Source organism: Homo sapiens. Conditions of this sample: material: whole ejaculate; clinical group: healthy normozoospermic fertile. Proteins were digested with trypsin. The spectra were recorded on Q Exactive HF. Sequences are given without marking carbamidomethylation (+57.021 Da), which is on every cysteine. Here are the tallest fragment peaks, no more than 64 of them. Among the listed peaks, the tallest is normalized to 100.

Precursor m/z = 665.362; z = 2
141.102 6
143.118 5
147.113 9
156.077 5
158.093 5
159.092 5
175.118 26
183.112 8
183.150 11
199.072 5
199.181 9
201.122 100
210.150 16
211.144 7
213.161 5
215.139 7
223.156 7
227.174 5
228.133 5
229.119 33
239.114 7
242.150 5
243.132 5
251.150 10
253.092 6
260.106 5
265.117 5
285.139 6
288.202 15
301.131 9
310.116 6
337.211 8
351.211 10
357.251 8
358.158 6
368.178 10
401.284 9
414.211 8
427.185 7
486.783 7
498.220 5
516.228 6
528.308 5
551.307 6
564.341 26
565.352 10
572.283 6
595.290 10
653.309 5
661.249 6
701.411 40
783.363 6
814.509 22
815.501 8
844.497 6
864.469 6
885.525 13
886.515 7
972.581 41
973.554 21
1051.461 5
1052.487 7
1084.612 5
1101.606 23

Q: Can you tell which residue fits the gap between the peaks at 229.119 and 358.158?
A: Between the peaks lies a gap of 129.039, matching glutamate (E), for which the residue mass is 129.043.

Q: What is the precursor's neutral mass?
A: First m/z − 1.00728, then × 2: 1328.709 Da.

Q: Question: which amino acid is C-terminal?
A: Arginine (R).

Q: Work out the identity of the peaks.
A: 175.12 y1 +R, 288.20 y2 +L, 401.28 y3 +I, 564.34 y4 +Y, 701.41 y5 +H, 351.21 y5²⁺, 814.51 y6 +L, 885.53 y7 +A, 972.58 y8 +S, 486.78 y8²⁺, 1101.61 y9 +E, 551.31 y9²⁺, 229.12 b2 +DL, 358.16 b3 +E, 516.23 b5 +SA, 158.09 y1-NH3, 427.19 b4-H2O, 498.22 b5-H2O, 201.12 a2, 199.18 int. IL-CO, 215.14 int. LE-CO, 223.16 int. LH-CO, 227.17 int. IL, 243.13 int. LE, 251.15 int. LH, 301.13 int. HY, 414.21 int. LHY

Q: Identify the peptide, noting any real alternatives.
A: DLESALHYILR
Probability correct: 0.99

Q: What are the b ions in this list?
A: b2, b3 and b5.